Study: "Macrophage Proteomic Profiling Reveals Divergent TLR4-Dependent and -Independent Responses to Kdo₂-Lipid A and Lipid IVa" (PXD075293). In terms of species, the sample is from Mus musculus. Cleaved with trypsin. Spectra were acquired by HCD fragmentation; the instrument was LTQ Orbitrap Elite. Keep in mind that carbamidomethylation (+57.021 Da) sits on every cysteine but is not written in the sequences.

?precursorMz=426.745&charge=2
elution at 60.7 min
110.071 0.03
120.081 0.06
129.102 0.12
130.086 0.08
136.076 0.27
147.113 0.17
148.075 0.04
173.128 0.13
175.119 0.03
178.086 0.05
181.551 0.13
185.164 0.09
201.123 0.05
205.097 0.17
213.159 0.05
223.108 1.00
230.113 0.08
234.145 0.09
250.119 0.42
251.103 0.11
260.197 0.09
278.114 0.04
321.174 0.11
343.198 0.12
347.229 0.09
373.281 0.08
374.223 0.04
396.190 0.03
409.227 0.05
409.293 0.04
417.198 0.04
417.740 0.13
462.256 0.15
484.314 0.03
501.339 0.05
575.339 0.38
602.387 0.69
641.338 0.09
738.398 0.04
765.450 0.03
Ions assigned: 223.108 (a2) | 602.387 (y5) | 136.076 (immonium Y) | 147.113 (y1) | 417.740 (precursor-H2O++) | 343.198 (internal-TQL) | 129.102 (y1-H2O) | 251.103 (b2) | 260.197 (y2) | 373.281 (y3) | 230.113 (internal-TQ) | 130.086 (y1-NH3) | 501.339 (y4) | 374.223 (y6-H2O++) | 765.450 (y6) | 484.314 (y4-NH3)
Ranking:
1. SYTQLLK | very strong
PTMs: none | Calculated mass: 851.4753 Da | Intensity explained: 56% | Bonds covered: 6 of 6 | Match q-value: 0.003 | Termini: one end was not made by the enzyme | Stretches of unproven order: none